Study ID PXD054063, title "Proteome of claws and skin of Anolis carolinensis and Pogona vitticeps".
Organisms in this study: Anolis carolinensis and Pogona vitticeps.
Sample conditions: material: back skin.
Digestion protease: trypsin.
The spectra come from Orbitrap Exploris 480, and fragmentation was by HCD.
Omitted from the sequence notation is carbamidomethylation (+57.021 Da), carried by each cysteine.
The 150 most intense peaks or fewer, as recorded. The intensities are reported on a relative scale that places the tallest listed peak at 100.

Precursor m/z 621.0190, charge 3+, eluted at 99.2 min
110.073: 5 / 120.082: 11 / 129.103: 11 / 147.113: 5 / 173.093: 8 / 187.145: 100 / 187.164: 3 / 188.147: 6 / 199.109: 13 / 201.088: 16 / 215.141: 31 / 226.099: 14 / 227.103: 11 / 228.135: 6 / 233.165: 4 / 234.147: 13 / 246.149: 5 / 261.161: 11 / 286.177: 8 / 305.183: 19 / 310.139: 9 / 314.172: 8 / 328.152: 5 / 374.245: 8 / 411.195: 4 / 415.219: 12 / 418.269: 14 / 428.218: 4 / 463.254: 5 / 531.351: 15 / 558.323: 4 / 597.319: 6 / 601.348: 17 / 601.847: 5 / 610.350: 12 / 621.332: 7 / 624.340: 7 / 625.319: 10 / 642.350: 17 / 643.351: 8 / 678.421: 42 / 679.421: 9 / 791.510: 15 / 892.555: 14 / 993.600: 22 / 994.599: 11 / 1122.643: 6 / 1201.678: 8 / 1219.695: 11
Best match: TLAELNPETTLFIIASK, 0.99
Modifications: none
Calculated mass: 1860.0244 Da
Error: +5.8 ppm
Matched intensity: 92%
Bond coverage: 14 of 16
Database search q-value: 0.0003
Residues the ladder does not order: T1-L2, L5-N6
What each peak is:
m/z 120.082: imm. F
m/z 129.103: y1-H2O+
m/z 147.113: y1+
m/z 173.093: int AE-CO
m/z 187.145: a2+
m/z 188.147: a2+ 13C
m/z 199.109: int PE-CO
m/z 201.088: int AE
m/z 215.141: b2+
m/z 227.103: int PE
m/z 228.135: int LN
m/z 233.165: int LF-CO
m/z 234.147: y2+
m/z 261.161: int LF
m/z 286.177: b3+
m/z 305.183: y3+
m/z 310.139: int PET-H2O
m/z 314.172: int LAE
m/z 328.152: int PET
m/z 374.245: int LFI
m/z 415.219: b4+
m/z 418.269: y4+
m/z 428.218: int AELN
m/z 463.254: int TTLF
m/z 531.351: y5+
m/z 601.348: y11-H2O++
m/z 601.847: y11-H2O++ 13C
m/z 610.350: y11++
m/z 624.340: b6-H2O+
m/z 625.319: b6-NH3+
m/z 642.350: b6+
m/z 643.351: b6+ 13C
m/z 678.421: y6+
m/z 679.421: y6+ 13C
m/z 791.510: y7+
m/z 892.555: y8+
m/z 993.600: y9+
m/z 994.599: y9+ 13C
m/z 1122.643: y10+
m/z 1201.678: y11-H2O+
m/z 1219.695: y11+